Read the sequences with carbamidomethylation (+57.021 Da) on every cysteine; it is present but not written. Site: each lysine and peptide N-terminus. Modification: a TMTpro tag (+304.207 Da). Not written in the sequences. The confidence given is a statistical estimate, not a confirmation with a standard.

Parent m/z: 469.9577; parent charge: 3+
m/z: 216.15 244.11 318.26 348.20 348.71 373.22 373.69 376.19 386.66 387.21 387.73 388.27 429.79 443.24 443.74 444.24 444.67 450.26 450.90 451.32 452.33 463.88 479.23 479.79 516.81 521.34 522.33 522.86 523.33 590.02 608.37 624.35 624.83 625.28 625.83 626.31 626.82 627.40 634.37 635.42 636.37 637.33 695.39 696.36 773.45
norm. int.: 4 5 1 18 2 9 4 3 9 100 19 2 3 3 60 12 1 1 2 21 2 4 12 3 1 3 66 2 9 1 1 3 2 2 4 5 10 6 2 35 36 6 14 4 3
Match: APYHLAK [very high, 99%]
Precursor error: -1.3 ppm
Explained intensity: 53%
Cleavages seen: 5 of 6
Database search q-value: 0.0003
Species: Streptomyces formicae
Precursor neutral mass: 1406.851 Da
Stretches of unproven order: P2-Y3
Peak identities: y1 = 451.32, y2 = 522.33, y3 = 635.42, y4++ = 386.66, b1 = 376.19, b3 = 636.37, b4 = 773.45, b5++ = 443.74, b6++ = 479.23, a1 = 348.20, y1 M+1 = 452.33, b3 M+1 = 637.33

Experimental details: The sample was taken from Streptomyces formicae. Conditions of this sample: material: whole-cell biomass; medium: SFM agar; time: 5 days growth. Protease: trypsin. For these measurements the instrument was Orbitrap Eclipse and fragmentation was done by CID. Expect fragment mass errors of up to 0.5 m/z.